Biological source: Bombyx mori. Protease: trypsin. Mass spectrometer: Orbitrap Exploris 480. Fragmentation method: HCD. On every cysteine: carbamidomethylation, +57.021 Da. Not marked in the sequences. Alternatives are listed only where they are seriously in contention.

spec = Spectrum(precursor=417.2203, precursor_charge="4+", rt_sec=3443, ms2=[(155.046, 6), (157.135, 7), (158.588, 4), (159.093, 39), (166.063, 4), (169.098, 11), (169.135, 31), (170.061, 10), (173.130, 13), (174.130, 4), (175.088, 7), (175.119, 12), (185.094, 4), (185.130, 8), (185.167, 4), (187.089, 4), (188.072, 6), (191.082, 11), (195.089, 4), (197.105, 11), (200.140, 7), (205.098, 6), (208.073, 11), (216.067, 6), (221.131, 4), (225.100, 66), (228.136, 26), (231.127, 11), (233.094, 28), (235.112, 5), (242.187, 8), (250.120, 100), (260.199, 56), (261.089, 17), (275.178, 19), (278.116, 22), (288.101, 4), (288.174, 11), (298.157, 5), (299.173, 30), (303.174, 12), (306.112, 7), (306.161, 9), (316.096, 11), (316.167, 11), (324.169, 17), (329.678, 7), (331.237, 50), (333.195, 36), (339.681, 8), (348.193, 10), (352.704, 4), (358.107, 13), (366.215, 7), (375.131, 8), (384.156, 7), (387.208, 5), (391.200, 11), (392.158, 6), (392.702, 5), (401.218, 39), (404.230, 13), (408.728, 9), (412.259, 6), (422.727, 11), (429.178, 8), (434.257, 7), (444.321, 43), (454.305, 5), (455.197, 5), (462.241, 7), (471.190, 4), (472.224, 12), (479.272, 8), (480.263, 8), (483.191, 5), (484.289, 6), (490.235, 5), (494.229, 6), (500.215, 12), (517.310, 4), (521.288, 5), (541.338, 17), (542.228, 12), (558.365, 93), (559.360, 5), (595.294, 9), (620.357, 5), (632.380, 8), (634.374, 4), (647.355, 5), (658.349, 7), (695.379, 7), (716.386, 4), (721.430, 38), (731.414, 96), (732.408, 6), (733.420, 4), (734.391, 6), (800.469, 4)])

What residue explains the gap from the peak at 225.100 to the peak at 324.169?
Gap: 99.069 | Match: valine (V) | Residue mass: 99.068

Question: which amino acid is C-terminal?
Residue: lysine (K).

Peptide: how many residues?
The peptide has 14 residues.

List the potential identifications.
  SHVSKHPALNDFWK	high, 99%

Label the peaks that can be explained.
225.10 -> b(2), 159.09 -> imm(W), 333.20 -> y(2), 324.17 -> b(3), 422.73 -> b(8)²⁺, 316.17 -> y(2)-NH3, 197.11 -> a(2), 306.16 -> b(3)-H2O, 595.29 -> y(4), 480.26 -> y(3), 479.27 -> b(9)²⁺, 658.35 -> b(6)-H2O, 329.68 -> b(6)-H2O²⁺, 387.21 -> b(7)²⁺, 521.29 -> b(5)-H2O, 158.59 -> y(2)-NH3²⁺

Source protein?
Egg-specific protein (693022, Q17219), residues 282 to 295.